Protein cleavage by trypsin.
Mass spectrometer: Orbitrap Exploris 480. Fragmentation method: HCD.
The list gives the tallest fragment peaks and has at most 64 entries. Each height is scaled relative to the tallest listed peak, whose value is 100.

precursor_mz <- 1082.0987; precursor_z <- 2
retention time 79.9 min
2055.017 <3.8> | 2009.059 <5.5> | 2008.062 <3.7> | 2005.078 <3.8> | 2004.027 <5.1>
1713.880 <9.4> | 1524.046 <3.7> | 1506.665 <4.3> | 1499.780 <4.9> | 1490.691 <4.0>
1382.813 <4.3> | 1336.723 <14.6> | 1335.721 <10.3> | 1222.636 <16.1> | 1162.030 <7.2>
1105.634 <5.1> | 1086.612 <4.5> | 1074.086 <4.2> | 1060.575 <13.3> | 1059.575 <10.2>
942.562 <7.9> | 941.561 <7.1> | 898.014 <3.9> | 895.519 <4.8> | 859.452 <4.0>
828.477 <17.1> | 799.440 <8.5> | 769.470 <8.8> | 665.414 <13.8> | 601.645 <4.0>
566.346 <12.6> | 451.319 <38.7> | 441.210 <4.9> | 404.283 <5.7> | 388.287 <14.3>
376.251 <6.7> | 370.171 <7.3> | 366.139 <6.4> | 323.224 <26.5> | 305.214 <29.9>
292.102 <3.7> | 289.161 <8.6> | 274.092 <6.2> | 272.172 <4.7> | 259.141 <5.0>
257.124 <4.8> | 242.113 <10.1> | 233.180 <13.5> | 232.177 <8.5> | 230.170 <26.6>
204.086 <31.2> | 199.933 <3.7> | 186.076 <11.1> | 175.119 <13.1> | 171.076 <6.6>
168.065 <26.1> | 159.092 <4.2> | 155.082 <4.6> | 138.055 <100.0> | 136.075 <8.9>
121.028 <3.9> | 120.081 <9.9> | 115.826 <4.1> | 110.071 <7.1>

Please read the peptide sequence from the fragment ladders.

The precursor m/z of 1082.0987 at charge 2+ translates to a neutral mass of 2162.183 Da.

From the C-terminus, the y series, with water plus one proton (19.018) as its origin:
y1 451.319: +432.301 = K(+304.21)
y2 566.346: +115.027 = D
y3 665.414: +99.068 = V
y4 828.477: +163.063 = Y
y5 941.561: +113.084 = L/I
The last y ion falls 1221.63 short of MH+, which corresponds to an unassigned stretch

b ladder, read from the N-terminal end, beginning with a proton (1.007):
b? 242.113: +241.106 = an unassigned stretch
b? 370.171: +128.058 = Q
b? 441.210: +71.039 = A
b? 1059.575: +618.365 = perhaps K(+304.21) + W (order unknown)
b? 1222.636: +163.061 = Y
b? 1335.721: +113.085 = L/I

Result: (241.106 Da)QA(618.365 Da)YLYVDK(+304.21), incomplete where a mass is shown. L stands for leucine or isoleucine, which have the same mass.

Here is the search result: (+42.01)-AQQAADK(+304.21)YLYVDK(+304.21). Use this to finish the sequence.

The gap of 241.106 is (+42.01)-AQ, calculated 241.106.
The gap of 618.365 is ADK(+304.21), calculated 618.366.
The peptide's calculated mass is 2162.187 Da.

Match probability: 0.99
Labelled peaks: 136.075 (Imm-Y) | 242.113 (b(2)) | 305.214 (tag ion) | 370.171 (b(3)) | 441.210 (b(4)) | 451.319 (y(1)) | 566.346 (y(2)) | 665.414 (y(3)) | 828.477 (y(4)) | 941.561 (y(5)) | 942.562 (y(5) iso1) | 1059.575 (b(7)) | 1060.575 (b(7) iso1) | 1086.612 (y(6)-18) | 1222.636 (b(8)) | 1335.721 (b(9)) | 1336.723 (b(9) iso1)